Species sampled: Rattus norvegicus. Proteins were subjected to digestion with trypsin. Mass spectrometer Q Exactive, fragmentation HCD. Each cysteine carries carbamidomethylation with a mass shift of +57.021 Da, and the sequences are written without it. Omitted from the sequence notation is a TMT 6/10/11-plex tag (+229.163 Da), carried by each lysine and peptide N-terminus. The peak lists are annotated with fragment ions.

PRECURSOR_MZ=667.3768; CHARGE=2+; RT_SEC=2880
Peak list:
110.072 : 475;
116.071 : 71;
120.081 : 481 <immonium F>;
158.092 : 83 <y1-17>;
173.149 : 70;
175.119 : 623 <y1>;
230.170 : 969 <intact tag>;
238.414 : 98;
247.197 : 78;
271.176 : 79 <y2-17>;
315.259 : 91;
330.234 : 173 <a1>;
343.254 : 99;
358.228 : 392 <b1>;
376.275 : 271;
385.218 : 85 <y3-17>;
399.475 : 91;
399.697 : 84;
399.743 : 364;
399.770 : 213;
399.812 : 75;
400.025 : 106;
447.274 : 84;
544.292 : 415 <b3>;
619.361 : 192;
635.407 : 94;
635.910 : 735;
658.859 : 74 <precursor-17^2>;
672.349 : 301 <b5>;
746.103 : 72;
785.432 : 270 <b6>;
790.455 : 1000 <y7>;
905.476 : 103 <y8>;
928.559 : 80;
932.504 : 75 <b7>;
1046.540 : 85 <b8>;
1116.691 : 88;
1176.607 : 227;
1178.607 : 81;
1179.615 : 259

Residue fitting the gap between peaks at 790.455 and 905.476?
The step is 115.021; asparagine (N) with deamidation has residue mass 115.027 and matches it.

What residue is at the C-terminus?
R (arginine).

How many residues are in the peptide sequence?
It has 10 residues.

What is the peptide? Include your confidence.
QAN[Deamidated]AGLFNLR
Conf.: 0.99

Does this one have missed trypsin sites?
Count: 0.